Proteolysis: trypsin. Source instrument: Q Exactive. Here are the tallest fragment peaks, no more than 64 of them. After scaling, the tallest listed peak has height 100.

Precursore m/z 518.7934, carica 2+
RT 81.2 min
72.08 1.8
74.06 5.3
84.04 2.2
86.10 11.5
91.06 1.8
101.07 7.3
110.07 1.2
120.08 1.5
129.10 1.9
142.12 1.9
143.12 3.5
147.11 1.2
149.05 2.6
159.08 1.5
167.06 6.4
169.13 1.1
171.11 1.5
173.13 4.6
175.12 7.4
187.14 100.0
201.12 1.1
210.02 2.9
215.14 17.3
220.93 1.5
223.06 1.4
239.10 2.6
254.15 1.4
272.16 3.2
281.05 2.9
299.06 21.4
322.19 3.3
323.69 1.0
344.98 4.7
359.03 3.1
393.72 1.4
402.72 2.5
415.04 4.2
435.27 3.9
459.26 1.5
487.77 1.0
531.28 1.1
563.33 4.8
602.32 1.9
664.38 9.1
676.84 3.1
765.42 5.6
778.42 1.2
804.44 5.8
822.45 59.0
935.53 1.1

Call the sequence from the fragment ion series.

A precursor at m/z 518.7934 with charge 2+ means a neutral mass of 1035.572 Da.

y ions read from the C-terminal end; the starting point is water plus a proton (19.018):
y1 175.12: +156.10 = R
y2 322.19: +147.07 = F
y3 435.27: +113.08 = L/I
y4 563.33: +128.06 = Q
y5 664.38: +101.05 = T
y6 765.42: +101.04 = T
y7 822.45: +57.03 = G
y8 935.53: +113.08 = L/I
Between the last y ion and the whole peptide (MH+): 101.05 = T

From the N-terminus, the b series, with one proton (1.007) as its origin:
b2 215.14: +214.13 = perhaps L/I + T (order unknown)
b3 272.16: +57.02 = G

Peptide: TLGTTQLFR | calculated mass: 1035.571 Da. Telling L from I takes more than these masses.

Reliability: confident
Fragment ions: a2 187.14, y7 822.45, b2 215.14, L/I immonium 86.10, y5 664.38, y1 175.12, Q immonium 101.07, y7-H2O 804.44, y6 765.42, a1 74.06, y4 563.33, y3 435.27, internal-LG-CO 143.12, y2 322.19, b3 272.16, y7-H2O++ 402.72, Q-NH3 immonium 84.04, internal-LG 171.11, internal-GT 159.08, F immonium 120.08, y8-H2O++ 459.26, b3-H2O 254.15, y8 935.53, y5-H2O++ 323.69